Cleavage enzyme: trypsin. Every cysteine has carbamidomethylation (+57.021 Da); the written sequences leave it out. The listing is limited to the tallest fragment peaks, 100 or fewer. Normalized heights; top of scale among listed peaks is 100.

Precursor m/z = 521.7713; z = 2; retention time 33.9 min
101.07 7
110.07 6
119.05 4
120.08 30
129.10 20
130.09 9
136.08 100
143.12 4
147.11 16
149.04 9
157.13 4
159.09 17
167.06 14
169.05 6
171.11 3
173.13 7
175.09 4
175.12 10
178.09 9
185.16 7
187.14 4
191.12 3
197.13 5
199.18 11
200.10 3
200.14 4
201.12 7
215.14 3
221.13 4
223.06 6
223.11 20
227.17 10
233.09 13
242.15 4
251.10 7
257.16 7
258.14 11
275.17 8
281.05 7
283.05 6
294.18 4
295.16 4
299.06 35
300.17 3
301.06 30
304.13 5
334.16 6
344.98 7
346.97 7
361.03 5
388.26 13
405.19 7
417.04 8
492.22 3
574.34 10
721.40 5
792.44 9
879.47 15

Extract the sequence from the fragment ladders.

The precursor m/z of 521.7713 at charge 2+ translates to a neutral mass of 1041.528 Da.

From the C-terminus, the y series, with water plus one proton (19.018) as its origin:
y1 147.11: +128.09 = K
y2 275.17: +128.06 = Q
y3 388.26: +113.09 = L/I
y4 574.34: +186.08 = W
y5 721.40: +147.06 = F
y6 792.44: +71.04 = A
y7 879.47: +87.03 = S
MH+ - last y ion: 163.07 = Y

matched_peptide = YSAFWLQK; calculated_mass = 1041.528 Da. The ladders do not distinguish L from I.

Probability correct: 99%
Ion assignments: imm(Y) (136.08) | imm(F) (120.08) | y(1)-H2O (129.10) | a(2) (223.11) | imm(W) (159.09) | y(1) (147.11) | y(7) (879.47) | y(3) (388.26) | b(2)-H2O (233.09) | y(2)-NH3 (258.14) | y(4) (574.34) | y(1)-NH3 (130.09) | y(6) (792.44) | y(2) (275.17) | b(2) (251.10) | y(2)-H2O (257.16) | int AFW (405.19) | imm(Q) (101.07) | int FW (334.16) | y(5) (721.40) | b(3)-H2O (304.13) | int LQ (242.15) | int SAFW (492.22) | int WL (300.17)